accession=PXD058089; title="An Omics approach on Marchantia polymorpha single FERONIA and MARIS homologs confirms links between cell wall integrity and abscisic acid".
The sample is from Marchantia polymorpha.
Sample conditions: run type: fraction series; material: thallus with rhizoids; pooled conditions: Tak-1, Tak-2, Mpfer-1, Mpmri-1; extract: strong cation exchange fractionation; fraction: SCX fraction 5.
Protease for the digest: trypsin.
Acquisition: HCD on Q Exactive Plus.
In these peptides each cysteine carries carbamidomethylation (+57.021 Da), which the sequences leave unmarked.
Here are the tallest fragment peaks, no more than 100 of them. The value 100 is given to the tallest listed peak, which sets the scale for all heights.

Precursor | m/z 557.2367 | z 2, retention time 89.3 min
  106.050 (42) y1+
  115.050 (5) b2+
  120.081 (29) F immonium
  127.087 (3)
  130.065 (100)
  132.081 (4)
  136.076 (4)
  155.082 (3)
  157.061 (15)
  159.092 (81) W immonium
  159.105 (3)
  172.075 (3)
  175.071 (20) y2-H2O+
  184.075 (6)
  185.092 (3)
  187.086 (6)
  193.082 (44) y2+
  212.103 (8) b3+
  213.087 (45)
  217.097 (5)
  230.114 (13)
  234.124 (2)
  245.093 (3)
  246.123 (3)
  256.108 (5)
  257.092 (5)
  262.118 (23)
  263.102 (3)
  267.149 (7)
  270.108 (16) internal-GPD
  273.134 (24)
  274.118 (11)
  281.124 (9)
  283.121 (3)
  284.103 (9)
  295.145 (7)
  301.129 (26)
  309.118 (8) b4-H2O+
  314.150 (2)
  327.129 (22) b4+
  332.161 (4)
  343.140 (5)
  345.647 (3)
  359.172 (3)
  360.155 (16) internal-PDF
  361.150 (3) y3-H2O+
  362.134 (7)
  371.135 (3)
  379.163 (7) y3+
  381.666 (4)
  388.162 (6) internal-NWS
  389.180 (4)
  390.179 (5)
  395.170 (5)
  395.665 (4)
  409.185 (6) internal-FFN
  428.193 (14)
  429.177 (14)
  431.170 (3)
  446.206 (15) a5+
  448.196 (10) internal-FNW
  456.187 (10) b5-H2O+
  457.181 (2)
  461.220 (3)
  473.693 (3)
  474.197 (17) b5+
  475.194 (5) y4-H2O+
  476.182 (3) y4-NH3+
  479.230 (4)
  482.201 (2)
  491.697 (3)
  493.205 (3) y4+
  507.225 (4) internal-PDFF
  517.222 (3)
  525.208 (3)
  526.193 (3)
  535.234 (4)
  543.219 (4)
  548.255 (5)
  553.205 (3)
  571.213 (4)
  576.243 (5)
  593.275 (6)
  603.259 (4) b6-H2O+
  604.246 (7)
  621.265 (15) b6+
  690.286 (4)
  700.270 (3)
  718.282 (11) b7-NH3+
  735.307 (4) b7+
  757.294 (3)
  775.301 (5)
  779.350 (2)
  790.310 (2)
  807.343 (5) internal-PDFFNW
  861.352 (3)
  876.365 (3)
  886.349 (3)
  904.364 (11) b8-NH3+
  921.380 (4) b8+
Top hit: GGPDFFNWSS
Assignment confidence: confident, 99%
Chemical formula: C52H64N12O16
Calculated monoisotopic mass: 1112.4563 Da
Precursor error: +2.3 ppm
Share of listed intensity explained: 45%
Bonds covered: 8 of 9
Organism: Marchantia polymorpha
Observed mass: 1112.459 Da
Order not shown by the fragments: none